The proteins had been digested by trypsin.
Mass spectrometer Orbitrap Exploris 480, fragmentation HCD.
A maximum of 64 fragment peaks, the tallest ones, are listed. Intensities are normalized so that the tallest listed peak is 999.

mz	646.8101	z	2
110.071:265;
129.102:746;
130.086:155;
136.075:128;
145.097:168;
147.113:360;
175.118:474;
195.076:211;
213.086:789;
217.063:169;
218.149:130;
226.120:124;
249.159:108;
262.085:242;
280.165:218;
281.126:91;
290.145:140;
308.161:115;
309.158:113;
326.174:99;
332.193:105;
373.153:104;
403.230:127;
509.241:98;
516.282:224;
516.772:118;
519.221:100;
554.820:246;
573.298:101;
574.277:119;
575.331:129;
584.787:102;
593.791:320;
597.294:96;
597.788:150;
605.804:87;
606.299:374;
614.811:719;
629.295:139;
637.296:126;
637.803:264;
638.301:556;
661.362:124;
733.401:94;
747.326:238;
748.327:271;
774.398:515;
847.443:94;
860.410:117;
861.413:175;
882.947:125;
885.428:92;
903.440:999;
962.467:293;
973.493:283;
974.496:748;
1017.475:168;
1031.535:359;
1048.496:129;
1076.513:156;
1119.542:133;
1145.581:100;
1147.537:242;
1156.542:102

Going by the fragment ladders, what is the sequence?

The precursor ion (m/z 646.8101, charge 2+) has a neutral mass of 1291.606 Da.

y ladder, read from the C-terminal end, beginning with water plus a proton (19.018):
y1 175.118: +156.100 = R
y2 290.145: +115.027 = D
y3 403.230: +113.085 = L/I
y(n) 774.398: +371.168 = a gap of unknown composition
y(n) 903.440: +129.042 = E
y(n) 1031.535: +128.095 = K
y(n) 1145.581: +114.046 = N
From the end of the y ladder to the whole peptide (MH+): 147.03 = M(+15.99)

b ions in order from the N-terminus, measured from a proton (1.007):
b2 262.085: +261.078 = a gap that fits C(+57.02) + T, or M(+15.99) + N (order open)
b4 519.221: +257.136 = a gap that fits A + W, or E + K, or R + T (order open)

From these steps alone: M[+15.9949]NKE(371.168 Da)LDR. Read L as L or I.

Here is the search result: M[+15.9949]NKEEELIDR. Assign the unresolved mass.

- EEL: calculated 371.169, observed 371.168
Its calculated mass is 1291.608 Da, and the precursor gives 1291.606.

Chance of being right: 0.99
Annotated peaks: {"y1": 175.118, "b2": 262.085, "y2": 290.145, "b3-NH3": 373.153, "y3": 403.230, "b4": 519.221, "y9++": 573.298, "p-CH4SO++": 614.811, "p-H2O++": 637.803, "p-NH3++": 638.301, "y6": 774.398, "y7-H2O": 885.428, "y7": 903.440, "y8": 1031.535, "y9": 1145.581}
Likely also present: RFSALSANDNAK (2+, m/z 647.32): y1 147.113, y2 218.149, y3 332.193, b5 575.331, b7 733.401, b8 847.443, b9 962.467, b10 1076.513